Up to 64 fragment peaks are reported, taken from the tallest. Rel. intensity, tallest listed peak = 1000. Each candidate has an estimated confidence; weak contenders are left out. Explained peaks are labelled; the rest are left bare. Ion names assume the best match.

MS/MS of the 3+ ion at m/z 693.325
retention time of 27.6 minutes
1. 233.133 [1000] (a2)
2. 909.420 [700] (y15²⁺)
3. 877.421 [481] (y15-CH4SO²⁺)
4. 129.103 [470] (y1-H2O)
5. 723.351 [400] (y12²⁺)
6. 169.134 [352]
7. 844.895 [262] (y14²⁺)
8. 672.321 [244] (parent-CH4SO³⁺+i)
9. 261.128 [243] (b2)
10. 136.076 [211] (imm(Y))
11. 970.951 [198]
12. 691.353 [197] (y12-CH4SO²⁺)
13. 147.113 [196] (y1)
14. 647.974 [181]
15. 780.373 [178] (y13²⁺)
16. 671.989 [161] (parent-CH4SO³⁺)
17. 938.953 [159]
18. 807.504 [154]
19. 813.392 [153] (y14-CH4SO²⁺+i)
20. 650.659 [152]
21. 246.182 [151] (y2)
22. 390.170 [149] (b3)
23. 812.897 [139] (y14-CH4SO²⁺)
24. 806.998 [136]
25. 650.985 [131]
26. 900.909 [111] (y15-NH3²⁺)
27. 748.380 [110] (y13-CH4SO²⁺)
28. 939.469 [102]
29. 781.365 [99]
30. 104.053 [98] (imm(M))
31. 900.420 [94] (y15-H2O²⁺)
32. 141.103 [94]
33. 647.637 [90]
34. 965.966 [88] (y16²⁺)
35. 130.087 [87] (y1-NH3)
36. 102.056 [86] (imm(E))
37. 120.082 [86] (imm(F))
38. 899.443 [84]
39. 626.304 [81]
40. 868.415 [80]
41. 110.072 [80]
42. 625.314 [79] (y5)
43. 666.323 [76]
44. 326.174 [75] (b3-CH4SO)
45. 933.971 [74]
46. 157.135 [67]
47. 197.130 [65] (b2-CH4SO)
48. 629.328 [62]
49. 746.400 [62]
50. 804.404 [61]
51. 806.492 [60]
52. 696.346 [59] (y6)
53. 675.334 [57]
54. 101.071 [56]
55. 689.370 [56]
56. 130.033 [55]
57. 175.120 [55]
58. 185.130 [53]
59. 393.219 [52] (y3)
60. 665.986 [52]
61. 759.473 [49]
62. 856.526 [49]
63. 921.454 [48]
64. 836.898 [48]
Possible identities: {"M[Oxidation]IEENPAYRDFATMM[Oxidation]VK": "80%", "M[Oxidation]IEENPAYRDFATM[Oxidation]MVK": "10%"}
Too few site-determining ions to place the modification firmly.
Protein match: Formate--tetrahydrofolate ligase (fhs, A0A1M6DXT7)
Protein positions: 501-517
Precursor neutral mass: 2076.953 Da

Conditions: The sample comes from Desulfofundulus sp. TPOSR. Sample conditions: strain: TPOSR (DSM 110707); genome: GCF_011393055.1; material: cells; treatment: lactate (20 mM) as electron donor; time: mid-exponential phase. Digestion: trypsin. For these measurements the instrument was Orbitrap Exploris 480 and fragmentation was done by HCD.